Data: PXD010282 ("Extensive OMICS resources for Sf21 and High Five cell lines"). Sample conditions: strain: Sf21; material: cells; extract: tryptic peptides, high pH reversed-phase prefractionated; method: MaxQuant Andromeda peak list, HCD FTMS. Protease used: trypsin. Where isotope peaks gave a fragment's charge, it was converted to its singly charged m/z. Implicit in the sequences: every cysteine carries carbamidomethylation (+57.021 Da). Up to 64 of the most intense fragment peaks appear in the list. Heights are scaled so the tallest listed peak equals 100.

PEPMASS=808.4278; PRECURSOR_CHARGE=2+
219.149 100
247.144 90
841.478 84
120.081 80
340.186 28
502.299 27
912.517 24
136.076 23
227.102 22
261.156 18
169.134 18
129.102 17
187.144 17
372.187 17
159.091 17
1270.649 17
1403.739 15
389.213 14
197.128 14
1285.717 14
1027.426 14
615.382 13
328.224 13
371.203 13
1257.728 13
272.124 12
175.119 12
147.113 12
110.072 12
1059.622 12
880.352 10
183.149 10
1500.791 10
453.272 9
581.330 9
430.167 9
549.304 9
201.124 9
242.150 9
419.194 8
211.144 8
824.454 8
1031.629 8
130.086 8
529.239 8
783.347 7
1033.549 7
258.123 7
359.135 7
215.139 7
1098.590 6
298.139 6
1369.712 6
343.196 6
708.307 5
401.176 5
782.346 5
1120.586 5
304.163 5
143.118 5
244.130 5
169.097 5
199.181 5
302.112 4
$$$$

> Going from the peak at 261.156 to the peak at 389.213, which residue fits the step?
The distance between the peaks is 128.057, which fits the residue mass of glutamine (Q), 128.059.

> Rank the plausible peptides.
1. VFVGDWAPEILQNK (99%)

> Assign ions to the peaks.
147.113 = y1 | 261.156 = y2 | 389.213 = y3 | 502.299 = y4 | 615.382 = y5 | 841.478 = y7 | 912.517 = y8 | 1098.590 = y9 | 1270.649 = y11 | 1369.712 = y12 | 247.144 = b2 | 129.102 = y1-H2O | 130.086 = y1-NH3 | 244.130 = y2-NH3 | 371.203 = y3-H2O | 372.187 = y3-NH3 | 824.454 = y7-NH3 | 219.149 = a2 | 169.097 = internal-AP | 227.102 = internal-PE | 242.150 = internal-LQ | 258.123 = internal-WA | 272.124 = internal-VGD | 298.139 = internal-APE | 302.112 = internal-DW | 304.163 = internal-FVG | 340.186 = internal-PEI | 359.135 = internal-GDW | 419.194 = internal-FVGD | 453.272 = internal-PEIL | 581.330 = internal-PEILQ | 120.081 = immonium F | 159.091 = immonium W

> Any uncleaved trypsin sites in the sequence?
It has none.

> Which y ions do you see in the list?
y1, y2, y3, y4, y5, y7, y8, y9, y11 and y12.

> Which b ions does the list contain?
b2.

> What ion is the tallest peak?
The peak at m/z 219.149 comes from a2, that is, the first 2 residues (VF), charge 1+, minus CO.